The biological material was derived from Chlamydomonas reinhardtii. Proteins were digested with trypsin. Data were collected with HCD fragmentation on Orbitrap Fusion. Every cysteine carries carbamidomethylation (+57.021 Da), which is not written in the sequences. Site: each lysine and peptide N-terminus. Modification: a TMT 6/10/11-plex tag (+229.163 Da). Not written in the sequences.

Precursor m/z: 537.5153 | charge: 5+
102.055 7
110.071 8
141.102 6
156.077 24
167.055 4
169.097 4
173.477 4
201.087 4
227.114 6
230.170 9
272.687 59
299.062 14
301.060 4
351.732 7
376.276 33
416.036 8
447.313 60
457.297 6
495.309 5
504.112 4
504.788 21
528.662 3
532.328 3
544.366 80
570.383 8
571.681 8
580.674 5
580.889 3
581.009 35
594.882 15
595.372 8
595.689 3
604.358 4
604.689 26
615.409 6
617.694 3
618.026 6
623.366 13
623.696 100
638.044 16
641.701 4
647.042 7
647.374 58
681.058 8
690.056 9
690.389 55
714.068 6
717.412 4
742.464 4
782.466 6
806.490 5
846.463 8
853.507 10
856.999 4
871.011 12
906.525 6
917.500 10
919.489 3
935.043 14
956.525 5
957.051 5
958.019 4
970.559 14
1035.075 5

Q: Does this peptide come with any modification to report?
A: No.

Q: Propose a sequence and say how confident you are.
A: KDEKPPTQEAGAEAPAK - 99%

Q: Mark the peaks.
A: y(1) at 376.276; y(2) at 447.313; y(3) at 544.366; y(3)++ at 272.687; y(4) at 615.409; b(2)++ at 351.732; b(4)++ at 594.882; b(7)++ at 742.464; b(7)+++ at 495.309; b(8)++ at 806.490; b(9)++ at 871.011; b(9)+++ at 581.009; b(10)++ at 906.525; b(10)+++ at 604.689; b(11)++ at 935.043; b(11)+++ at 623.696; b(12)++ at 970.559; b(12)+++ at 647.374; b(13)++ at 1035.075; b(13)+++ at 690.389; b(14)+++ at 714.068; internal AP-CO at 141.102; internal AP at 169.097; internal EA at 201.087; Imm-E at 102.055; whole tag at 230.170